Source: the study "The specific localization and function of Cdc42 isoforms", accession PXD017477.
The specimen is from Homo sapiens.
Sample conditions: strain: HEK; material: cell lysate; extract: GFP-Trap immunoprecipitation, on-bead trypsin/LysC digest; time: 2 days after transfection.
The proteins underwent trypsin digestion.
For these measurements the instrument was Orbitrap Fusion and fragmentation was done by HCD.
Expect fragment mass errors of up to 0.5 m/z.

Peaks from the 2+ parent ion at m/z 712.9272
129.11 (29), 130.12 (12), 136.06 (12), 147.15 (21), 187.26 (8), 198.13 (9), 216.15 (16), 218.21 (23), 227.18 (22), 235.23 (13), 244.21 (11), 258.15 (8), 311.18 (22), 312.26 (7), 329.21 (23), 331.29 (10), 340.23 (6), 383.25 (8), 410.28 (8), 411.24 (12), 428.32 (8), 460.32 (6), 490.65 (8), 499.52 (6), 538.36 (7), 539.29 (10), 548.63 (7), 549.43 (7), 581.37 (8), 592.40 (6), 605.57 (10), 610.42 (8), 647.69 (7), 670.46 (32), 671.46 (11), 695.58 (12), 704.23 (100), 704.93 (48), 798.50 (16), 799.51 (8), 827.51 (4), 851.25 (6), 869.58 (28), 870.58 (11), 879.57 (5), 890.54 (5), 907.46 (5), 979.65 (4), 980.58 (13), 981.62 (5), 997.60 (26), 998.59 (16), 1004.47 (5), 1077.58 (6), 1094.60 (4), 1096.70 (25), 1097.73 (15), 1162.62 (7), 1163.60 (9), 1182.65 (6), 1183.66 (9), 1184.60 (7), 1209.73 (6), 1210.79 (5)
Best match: QSIVQAKPLEIAK
Conf.: 99%
Modified residues: none | Mass error: -0.0 ppm | Intensity explained: 67% | Bond coverage: 10 of 12 | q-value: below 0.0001 | From protein: E3 ubiquitin-protein ligase listerin (LTN1, O94822) | Protein positions: 639-651 | Measured neutral mass: 1423.840 Da | Order not shown by the fragments: Q1-S2, P8-L9
Assignments: y1-18 = 129.11, y1 = 147.15, b2-18 = 198.13, b2 = 216.15, y2 = 218.21, b3-18 = 311.18, b3 = 329.21, y3 = 331.29, b4-18 = 410.28, b4-17 = 411.24, b4 = 428.32, y4 = 460.32, y9^2 = 499.52, b5-18 = 538.36, b5-17 = 539.29, y11^2 = 605.57, b6-17 = 610.42, y6 = 670.46, y6 iso1 = 671.46, precursor-18^2 = 704.23, y7 = 798.50, y7 iso1 = 799.51, y8 = 869.58, y8 iso1 = 870.58, y9-18 = 979.65, y9-17 = 980.58, y9-17 iso1 = 981.62, y9 = 997.60, y9 iso1 = 998.59, b10-17 = 1077.58, b10 = 1094.60, y10 = 1096.70, y10 iso1 = 1097.73, y11 = 1209.73, y11 iso1 = 1210.79